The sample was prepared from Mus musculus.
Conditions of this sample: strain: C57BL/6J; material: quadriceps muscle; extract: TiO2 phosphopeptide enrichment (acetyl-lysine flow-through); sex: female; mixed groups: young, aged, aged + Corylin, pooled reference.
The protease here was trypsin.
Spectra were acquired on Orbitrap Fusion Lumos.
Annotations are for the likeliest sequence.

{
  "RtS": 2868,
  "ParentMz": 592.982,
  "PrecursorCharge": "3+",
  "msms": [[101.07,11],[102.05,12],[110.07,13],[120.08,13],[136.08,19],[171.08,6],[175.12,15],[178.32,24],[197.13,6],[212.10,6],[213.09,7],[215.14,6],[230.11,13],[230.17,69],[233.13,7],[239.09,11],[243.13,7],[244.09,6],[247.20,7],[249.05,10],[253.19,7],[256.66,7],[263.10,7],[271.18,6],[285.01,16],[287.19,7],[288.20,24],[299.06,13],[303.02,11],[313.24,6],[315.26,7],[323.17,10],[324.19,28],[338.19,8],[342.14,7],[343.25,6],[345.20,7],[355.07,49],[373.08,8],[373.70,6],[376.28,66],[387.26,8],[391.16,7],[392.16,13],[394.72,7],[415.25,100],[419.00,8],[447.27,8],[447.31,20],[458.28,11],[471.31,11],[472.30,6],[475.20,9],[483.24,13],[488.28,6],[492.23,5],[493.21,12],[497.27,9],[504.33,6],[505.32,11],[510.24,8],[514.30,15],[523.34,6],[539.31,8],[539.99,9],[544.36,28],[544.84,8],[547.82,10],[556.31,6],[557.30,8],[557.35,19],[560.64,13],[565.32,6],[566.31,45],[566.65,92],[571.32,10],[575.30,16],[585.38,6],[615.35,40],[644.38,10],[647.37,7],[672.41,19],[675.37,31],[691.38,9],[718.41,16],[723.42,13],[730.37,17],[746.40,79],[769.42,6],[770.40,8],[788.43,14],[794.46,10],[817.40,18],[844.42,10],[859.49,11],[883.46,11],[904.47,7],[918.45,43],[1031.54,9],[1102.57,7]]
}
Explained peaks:
101.07  immonium Q
102.05  immonium E
136.08  immonium Y
175.12  y1
230.17  whole tag
271.18  y2-NH3
287.19  b1
288.20  y2
387.26  a2
415.25  b2
497.27  y4-NH3
514.30  y4
615.35  y5
647.37  a4
675.37  b4
718.41  a5
730.37  y6
746.40  b5
817.40  y7
859.49  b6
918.45  y8
1031.54  y9
1102.57  y10
Interpretation: [+229.1629]-GQPYAITSDTPELR
Probability correct: 99%
Mods: a TMT 6/10/11-plex tag on the N-terminus | Matched intensity: 37% | Bonds covered: 11 of 13 | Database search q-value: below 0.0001 | Precursor neutral mass: 1775.924 Da